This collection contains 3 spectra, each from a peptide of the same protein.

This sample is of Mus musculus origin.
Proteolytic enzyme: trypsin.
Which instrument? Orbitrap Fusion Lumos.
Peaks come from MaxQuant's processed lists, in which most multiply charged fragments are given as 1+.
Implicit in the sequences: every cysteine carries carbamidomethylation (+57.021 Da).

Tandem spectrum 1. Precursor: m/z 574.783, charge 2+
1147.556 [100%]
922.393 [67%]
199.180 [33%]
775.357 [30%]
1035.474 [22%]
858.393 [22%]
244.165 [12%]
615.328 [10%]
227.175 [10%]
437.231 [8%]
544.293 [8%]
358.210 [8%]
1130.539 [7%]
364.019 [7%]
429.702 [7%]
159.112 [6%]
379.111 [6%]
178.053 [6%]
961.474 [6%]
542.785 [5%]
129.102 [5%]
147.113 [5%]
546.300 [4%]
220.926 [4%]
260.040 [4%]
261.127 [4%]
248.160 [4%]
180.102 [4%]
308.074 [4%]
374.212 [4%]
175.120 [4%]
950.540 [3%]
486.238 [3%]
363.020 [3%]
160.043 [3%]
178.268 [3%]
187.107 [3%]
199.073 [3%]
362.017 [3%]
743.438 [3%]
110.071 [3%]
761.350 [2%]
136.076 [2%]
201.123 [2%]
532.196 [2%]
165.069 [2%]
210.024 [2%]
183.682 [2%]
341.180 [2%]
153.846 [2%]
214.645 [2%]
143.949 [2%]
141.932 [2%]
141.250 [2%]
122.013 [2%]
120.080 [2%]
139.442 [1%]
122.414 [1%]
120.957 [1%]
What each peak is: {"y1-H2O": 129.10, "y1": 147.11, "a2": 199.18, "b2": 227.18, "y2": 244.17, "internal-IM[Oxidation]": 261.13, "internal-M[Oxidation]C": 308.07, "y3-NH3": 341.18, "y3": 358.21, "b3": 374.21, "internal-M[Oxidation]CA": 379.11, "internal-CAWN": 532.20, "prec-CH4SO++": 542.79, "y4": 544.29, "y5": 615.33, "y6": 775.36, "y7-CH4SO": 858.39, "y7": 922.39, "y8": 1035.47}
Proposed peptide: IIM[Oxidation]CAWNPK
ID confidence: 99%

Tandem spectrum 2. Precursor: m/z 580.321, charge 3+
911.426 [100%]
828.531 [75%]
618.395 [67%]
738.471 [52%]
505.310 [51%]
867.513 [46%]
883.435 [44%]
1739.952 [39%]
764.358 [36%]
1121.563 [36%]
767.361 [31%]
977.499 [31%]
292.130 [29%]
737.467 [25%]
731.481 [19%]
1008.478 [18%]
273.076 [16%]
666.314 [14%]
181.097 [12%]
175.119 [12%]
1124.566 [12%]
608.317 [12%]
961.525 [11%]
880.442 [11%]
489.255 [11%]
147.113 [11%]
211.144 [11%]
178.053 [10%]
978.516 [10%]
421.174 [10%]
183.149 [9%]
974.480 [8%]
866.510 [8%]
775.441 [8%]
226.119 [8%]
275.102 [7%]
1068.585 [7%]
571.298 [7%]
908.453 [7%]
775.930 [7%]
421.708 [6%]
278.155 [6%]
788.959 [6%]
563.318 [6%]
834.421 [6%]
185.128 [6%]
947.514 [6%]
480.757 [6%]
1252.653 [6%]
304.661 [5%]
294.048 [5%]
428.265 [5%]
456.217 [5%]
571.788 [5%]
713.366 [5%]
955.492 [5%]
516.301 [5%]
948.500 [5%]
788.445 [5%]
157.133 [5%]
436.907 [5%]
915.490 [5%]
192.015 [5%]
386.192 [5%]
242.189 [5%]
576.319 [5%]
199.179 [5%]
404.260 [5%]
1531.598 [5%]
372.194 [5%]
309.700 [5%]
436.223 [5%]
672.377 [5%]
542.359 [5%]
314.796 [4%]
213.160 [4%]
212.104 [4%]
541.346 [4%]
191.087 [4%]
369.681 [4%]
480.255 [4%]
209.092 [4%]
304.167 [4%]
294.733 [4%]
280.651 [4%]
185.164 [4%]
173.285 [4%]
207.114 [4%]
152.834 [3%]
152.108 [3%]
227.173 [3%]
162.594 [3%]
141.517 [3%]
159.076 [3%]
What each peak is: {"y2++": 152.11, "y1": 175.12, "y5++": 309.70, "y3": 404.26, "b7++": 456.22, "y4": 505.31, "y5": 618.40, "y6": 731.48, "b6": 764.36, "y13++": 788.45, "y7": 828.53, "a7": 883.44, "b7": 911.43, "b8": 1008.48, "b9": 1121.56}
Proposed peptide: YSLRDEFPLLTTKR
ID confidence: 99%

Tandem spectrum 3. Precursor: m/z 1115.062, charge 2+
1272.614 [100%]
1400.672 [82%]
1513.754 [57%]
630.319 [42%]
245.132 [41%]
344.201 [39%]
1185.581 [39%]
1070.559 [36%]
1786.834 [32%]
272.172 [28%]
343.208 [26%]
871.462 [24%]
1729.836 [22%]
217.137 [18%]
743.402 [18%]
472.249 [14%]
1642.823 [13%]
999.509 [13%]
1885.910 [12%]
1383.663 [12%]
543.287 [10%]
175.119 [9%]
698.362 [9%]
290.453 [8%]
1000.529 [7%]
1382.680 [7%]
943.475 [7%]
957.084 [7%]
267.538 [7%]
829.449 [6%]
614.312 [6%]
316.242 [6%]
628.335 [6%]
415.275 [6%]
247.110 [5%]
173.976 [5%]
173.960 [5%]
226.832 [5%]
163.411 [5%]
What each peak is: {"y1": 175.12, "a2": 217.14, "b2": 245.13, "y2": 272.17, "y3": 343.21, "b3": 344.20, "y4": 472.25, "y5": 543.29, "y6": 630.32, "b7-H2O": 698.36, "y7": 743.40, "b8": 829.45, "y8": 871.46, "y18++": 943.48, "y9": 999.51, "y10": 1070.56, "y11": 1185.58, "y12": 1272.61, "y13-H2O": 1382.68, "y13-NH3": 1383.66, "y13": 1400.67, "y14": 1513.75, "y15": 1642.82, "y16": 1729.84, "y17": 1786.83, "y18": 1885.91}
Proposed peptide: MLVVGSELQSDAQQLSAEAPR
ID confidence: 99%

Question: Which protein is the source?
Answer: Thymidylate synthase (Tyms, P07607).

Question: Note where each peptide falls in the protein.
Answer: MLVVGSELQSDAQQLSAEAPR (1-21), YSLRDEFPLLTTKR (59-72), IIMCAWNPK (171-179).

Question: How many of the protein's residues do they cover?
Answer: Of the 307 residues in the protein, the peptides cover 44, or 14%.